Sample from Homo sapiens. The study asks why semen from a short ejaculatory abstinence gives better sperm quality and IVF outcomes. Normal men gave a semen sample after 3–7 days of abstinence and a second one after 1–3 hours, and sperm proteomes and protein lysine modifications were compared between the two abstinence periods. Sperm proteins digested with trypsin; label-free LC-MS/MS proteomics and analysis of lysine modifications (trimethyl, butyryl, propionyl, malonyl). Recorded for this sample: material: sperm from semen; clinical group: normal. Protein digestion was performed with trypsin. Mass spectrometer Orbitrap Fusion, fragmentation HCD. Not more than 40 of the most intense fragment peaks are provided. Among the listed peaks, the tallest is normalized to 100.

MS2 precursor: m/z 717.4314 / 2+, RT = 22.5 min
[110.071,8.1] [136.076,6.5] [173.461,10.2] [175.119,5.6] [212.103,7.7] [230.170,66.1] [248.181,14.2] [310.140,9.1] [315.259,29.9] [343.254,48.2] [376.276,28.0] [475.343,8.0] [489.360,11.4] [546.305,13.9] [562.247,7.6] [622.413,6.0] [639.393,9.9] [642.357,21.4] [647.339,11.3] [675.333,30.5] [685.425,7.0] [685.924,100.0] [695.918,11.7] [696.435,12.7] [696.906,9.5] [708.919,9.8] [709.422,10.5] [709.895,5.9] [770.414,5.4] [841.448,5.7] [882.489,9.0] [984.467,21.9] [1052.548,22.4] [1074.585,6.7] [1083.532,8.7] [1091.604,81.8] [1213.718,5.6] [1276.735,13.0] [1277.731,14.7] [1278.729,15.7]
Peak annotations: 1091.604 -> y8, 230.170 -> intact tag, 343.254 -> b1, 315.259 -> a1, 376.276 -> y1, 546.305 -> y8^2, 709.422 -> precursor-17^2 M+1, 708.919 -> precursor-17^2, 475.343 -> y2, 1074.585 -> y8-17, 622.413 -> y3
Candidates:
  [+229.1629]-IPGNSNFVK[+229.1629] 99%
Protein's organism: Homo sapiens | Neutral mass: 1432.848 Da